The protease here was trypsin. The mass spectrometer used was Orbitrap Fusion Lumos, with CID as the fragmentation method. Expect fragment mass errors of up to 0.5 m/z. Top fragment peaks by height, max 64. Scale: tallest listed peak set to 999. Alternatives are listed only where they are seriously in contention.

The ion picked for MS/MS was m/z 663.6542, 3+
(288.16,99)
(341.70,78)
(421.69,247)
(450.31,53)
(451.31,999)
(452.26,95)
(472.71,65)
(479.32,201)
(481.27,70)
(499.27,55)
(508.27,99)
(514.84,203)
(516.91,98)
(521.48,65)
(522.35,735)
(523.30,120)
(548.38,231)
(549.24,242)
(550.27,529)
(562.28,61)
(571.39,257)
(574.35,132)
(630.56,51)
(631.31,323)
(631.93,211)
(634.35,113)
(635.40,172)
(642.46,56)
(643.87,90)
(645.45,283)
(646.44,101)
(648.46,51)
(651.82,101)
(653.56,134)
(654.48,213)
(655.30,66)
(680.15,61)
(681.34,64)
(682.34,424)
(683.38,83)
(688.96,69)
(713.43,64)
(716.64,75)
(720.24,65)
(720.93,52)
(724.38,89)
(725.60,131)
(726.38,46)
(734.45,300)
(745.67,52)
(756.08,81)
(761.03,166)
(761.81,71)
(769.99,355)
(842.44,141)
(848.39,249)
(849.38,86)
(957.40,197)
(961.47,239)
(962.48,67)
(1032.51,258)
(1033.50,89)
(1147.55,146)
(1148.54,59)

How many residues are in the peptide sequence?
14 residues in total.

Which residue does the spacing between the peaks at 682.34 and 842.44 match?
The observed gap, 160.10, agrees with the residue mass of cysteine (C) with carbamidomethylation, 160.03.

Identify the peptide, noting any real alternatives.
LRDNYGELADC[Carbamidomethyl]C[Carbamidomethyl]AK[TMTpro] (99%)

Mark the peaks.
- y3^2, 341.70
- y4^2, 421.69
- y1, 451.31
- y1 iso1, 452.26
- y5^2, 479.32
- b4, 499.27
- y6^2, 514.84
- b9^2, 516.91
- y2, 522.35
- y2 iso1, 523.30
- y7-H2O^2, 562.28
- y7^2, 571.39
- b10^2, 574.35
- a5, 634.35
- b11-H2O^2, 645.45
- b11^2, 654.48
- y3, 682.34
- y3 iso1, 683.38
- b12^2, 734.45
- b13-H2O^2, 761.03
- b13^2, 769.99
- y4, 842.44
- b7, 848.39
- b7 iso1, 849.38
- y5, 957.40
- b8, 961.47
- b8 iso1, 962.48
- b9, 1032.51
- b9 iso1, 1033.50
- b10, 1147.55
- b10 iso1, 1148.54

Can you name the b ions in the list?
b4, b7, b8, b9, b10, b11, b12 and b13.

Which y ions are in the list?
y1, y2, y3, y4, y5, y6 and y7.

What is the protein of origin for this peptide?
Albumin (Alb, P02770), residues 104 to 117.